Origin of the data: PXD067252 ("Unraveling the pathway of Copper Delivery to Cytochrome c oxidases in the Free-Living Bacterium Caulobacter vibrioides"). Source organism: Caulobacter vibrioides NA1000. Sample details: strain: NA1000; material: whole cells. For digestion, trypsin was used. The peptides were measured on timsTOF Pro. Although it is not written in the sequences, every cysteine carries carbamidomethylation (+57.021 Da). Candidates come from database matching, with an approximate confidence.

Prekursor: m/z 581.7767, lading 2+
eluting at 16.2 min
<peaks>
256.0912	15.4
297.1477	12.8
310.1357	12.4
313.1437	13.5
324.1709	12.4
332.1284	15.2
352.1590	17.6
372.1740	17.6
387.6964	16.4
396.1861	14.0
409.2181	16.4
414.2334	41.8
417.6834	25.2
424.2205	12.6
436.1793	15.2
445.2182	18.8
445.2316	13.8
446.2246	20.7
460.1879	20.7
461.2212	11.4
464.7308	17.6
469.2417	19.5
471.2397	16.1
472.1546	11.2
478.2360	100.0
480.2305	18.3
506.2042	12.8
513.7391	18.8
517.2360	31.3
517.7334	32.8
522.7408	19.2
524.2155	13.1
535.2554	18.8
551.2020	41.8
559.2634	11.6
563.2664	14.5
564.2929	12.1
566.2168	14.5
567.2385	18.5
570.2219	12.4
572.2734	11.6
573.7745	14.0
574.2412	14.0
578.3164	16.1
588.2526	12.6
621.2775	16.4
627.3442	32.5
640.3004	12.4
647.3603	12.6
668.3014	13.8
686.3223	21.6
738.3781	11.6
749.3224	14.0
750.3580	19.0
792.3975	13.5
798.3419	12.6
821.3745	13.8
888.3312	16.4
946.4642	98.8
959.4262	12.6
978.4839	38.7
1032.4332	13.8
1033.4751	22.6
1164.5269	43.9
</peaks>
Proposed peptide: TDGPTNVPSM[Oxidation]K (probable, 90%)
Monoisotopic mass: 1161.5336 Da | Precursor mass error: +4.5 ppm | Explained intensity: 30% | Taxon: Caulobacter vibrioides | Observed mass: 1161.539 Da | Order taken from the database: T1-D2, T5-V7, P8-K11
Annotation: b3-H2O = 256.0912, int(PSM[Oxidation]) = 332.1284, y7-H2O^2 = 387.6964, y4-CH4SO = 414.2334, y8^2 = 445.2316, y9-H2O^2 = 464.7308, y4 = 478.2360, y10-NH3^2 = 522.7408, y6-CH4SO = 627.3442, b7-NH3 = 668.3014, y7 = 792.3975, y9 = 946.4642